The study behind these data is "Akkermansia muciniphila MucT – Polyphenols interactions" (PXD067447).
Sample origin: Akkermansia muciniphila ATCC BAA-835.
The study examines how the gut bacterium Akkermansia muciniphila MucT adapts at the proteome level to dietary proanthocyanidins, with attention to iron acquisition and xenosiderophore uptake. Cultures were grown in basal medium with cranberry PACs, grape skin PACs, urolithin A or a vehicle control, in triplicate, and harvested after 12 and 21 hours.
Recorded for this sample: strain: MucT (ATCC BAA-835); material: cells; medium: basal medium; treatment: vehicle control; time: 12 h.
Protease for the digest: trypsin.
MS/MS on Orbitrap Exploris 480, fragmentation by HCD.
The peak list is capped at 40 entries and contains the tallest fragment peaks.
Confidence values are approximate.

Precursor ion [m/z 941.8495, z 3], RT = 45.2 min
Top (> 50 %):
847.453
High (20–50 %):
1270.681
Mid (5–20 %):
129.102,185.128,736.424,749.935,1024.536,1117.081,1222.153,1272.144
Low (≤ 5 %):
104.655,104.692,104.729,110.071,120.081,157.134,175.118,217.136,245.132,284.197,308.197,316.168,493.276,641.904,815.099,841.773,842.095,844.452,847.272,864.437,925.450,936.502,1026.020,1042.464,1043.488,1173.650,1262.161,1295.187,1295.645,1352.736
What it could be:
* LAVPPIGQPC[Propionamide]YDSENRLVGIVLGVSR (35%)
Precursor neutral mass: 2822.527 Da
Ions assigned: y1 +R at 175.118 | y12(2+) at 641.904 | y14(2+) +SE at 749.935 | y18(2+) at 1024.536 | y20(2+) +GQ at 1117.081 | y22(2+) +PI at 1222.153 | y23(2+) +P at 1270.681 | y23(3+) at 847.453 | b2 +LA at 185.128 | b3 +V at 284.197 | y23-NH3(2+) at 1262.161 | a2 at 157.134 | internal PPI at 308.197 | internal PPIGQ at 493.276